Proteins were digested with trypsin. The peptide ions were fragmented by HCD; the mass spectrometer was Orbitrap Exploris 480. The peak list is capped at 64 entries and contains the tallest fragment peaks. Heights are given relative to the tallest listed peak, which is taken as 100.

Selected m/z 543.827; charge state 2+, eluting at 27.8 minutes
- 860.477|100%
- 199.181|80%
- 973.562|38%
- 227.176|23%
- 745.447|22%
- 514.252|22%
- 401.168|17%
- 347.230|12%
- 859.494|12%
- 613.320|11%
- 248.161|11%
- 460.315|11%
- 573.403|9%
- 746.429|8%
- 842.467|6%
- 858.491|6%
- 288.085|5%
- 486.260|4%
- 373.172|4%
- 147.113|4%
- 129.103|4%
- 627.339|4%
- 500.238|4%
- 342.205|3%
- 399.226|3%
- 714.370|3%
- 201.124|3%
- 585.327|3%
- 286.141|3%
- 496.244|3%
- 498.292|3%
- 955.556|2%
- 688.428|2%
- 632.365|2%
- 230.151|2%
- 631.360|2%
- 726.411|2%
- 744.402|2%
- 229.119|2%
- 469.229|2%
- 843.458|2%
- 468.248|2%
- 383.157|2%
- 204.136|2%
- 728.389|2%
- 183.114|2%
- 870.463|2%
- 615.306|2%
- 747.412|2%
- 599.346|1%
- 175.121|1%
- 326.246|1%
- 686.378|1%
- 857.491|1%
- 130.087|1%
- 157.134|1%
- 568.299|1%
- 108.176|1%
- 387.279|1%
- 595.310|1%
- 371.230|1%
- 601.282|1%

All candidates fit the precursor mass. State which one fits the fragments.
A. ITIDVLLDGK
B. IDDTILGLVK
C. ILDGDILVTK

Choice C, ILDGDILVTK. b and y ions with a match: 3 for A, 4 for B and 14 for C.

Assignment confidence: confident
Identified fragments: y1+ = 147.113, y2+ = 248.161, y3+ = 347.230, y4+ = 460.315, y5+ = 573.403, y6+ = 688.428, y7+ = 745.447, y8+ = 860.477, y9+ = 973.562, b2+ = 227.176, b3+ = 342.205, b4+ = 399.226, b5+ = 514.252, b6+ = 627.339, y1-H2O+ = 129.103, y1-NH3+ = 130.087, y2-H2O+ = 230.151, y8-H2O+ = 842.467, y8-NH3+ = 843.458, y9-H2O+ = 955.556, b5-H2O+ = 496.244, a2+ = 199.181, a4+ = 371.230, a5+ = 486.260, a6+ = 599.346, internal VT-H2O = 183.114, internal VT = 201.124, internal LD = 229.119, internal LDG = 286.141, internal DGD = 288.085, internal ILV = 326.246, internal LDGD = 401.168